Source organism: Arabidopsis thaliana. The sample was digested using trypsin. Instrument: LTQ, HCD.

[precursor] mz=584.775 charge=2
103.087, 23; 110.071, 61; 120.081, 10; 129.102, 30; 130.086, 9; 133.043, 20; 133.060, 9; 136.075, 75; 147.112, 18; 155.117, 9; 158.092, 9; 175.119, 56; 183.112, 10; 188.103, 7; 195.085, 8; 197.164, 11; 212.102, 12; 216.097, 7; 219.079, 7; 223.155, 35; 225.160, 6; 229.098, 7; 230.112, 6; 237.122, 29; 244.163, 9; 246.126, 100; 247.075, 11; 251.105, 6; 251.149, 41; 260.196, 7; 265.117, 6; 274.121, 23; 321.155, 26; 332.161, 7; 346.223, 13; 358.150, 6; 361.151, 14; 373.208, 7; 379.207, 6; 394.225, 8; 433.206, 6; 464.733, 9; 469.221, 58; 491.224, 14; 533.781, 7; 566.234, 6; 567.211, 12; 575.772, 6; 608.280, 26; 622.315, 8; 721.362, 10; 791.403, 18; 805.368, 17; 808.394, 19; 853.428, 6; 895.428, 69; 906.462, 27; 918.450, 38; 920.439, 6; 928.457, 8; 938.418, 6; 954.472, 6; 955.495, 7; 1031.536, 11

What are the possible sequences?
C(cam)LSSIC(cam)TTAR (high, 99%)

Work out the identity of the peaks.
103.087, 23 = ?; 110.071, 61 = ?; 120.081, 10 = ?; 129.102, 30 = ?; 130.086, 9 = ?; 133.043, 20 = a1; 133.060, 9 = ?; 136.075, 75 = ?; 147.112, 18 = ?; 155.117, 9 = ?; 158.092, 9 = y1-NH3; 175.119, 56 = y1; 183.112, 10 = ?; 188.103, 7 = ?; 195.085, 8 = ?; 197.164, 11 = ?; 212.102, 12 = ?; 216.097, 7 = ?; 219.079, 7 = ?; 223.155, 35 = ?; 225.160, 6 = ?; 229.098, 7 = ?; 230.112, 6 = ?; 237.122, 29 = ?; 244.163, 9 = ?; 246.126, 100 = a2; 247.075, 11 = ?; 251.105, 6 = ?; 251.149, 41 = ?; 260.196, 7 = ?; 265.117, 6 = ?; 274.121, 23 = b2; 321.155, 26 = ?; 332.161, 7 = ?; 346.223, 13 = ?; 358.150, 6 = ?; 361.151, 14 = b3; 373.208, 7 = ?; 379.207, 6 = ?; 394.225, 8 = ?; 433.206, 6 = ?; 464.733, 9 = ?; 469.221, 58 = ?; 491.224, 14 = ?; 533.781, 7 = ?; 566.234, 6 = ?; 567.211, 12 = ?; 575.772, 6 = prec-H2O++; 608.280, 26 = y5; 622.315, 8 = ?; 721.362, 10 = y6; 791.403, 18 = ?; 805.368, 17 = ?; 808.394, 19 = y7; 853.428, 6 = ?; 895.428, 69 = y8; 906.462, 27 = ?; 918.450, 38 = ?; 920.439, 6 = ?; 928.457, 8 = ?; 938.418, 6 = ?; 954.472, 6 = ?; 955.495, 7 = ?; 1031.536, 11 = ?
Likely interfering peptide: HLLGVTDEER/2 at m/z 584.80, with 251.149: b2; 433.206: y3; 805.368: y7; 918.450: y8; 1031.536: y9